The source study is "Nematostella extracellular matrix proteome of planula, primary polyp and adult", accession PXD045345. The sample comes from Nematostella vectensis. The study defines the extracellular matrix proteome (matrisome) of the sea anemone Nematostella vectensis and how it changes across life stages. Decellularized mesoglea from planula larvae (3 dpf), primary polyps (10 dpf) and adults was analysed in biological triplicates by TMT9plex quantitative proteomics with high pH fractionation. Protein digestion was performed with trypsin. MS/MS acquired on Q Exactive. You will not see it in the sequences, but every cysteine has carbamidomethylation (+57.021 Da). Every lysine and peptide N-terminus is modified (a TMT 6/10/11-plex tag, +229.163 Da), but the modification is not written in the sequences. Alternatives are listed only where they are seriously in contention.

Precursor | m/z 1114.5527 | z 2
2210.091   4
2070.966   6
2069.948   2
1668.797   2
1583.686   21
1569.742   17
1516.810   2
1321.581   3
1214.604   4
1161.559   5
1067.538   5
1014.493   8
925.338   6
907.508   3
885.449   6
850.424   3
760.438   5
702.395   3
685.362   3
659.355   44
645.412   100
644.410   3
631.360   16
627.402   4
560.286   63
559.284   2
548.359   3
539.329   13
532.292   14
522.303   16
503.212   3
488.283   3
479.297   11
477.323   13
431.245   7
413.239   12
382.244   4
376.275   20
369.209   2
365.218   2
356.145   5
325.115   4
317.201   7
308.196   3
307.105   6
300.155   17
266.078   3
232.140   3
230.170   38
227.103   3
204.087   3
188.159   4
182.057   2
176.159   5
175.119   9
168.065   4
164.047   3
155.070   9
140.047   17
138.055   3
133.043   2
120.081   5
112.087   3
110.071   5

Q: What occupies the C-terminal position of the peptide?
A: Lysine, symbol K.

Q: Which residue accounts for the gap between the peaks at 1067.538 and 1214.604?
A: They sit 147.066 apart, and that matches phenylalanine (F) (residue mass 147.068).

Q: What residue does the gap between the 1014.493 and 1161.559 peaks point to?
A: The spacing of 147.066 matches phenylalanine (F), whose residue mass is 147.068.

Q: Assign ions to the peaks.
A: 645.41 -> y4, 560.29 -> b3, 659.36 -> b4, 230.17 -> intact tag, 1583.69 -> b11, 376.28 -> y1, 1569.74 -> y11, 631.36 -> a4, 532.29 -> a3, 477.32 -> y2, 1014.49 -> b7, 431.25 -> b2, 317.20 -> b1, 885.45 -> b6, 760.44 -> y5, 120.08 -> imm(F), 356.15 -> PEE internal, 1067.54 -> y7, 1161.56 -> b8, 627.40 -> y4-H2O, 1214.60 -> y8, 227.10 -> PE internal, 907.51 -> y6, 548.36 -> y3, 503.21 -> PEEF internal, 1321.58 -> b9, 1668.80 -> y12, 133.04 -> imm(C(cam))

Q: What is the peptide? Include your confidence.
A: SNEVPEEFCFDPATK
Match confidence: confident, 99%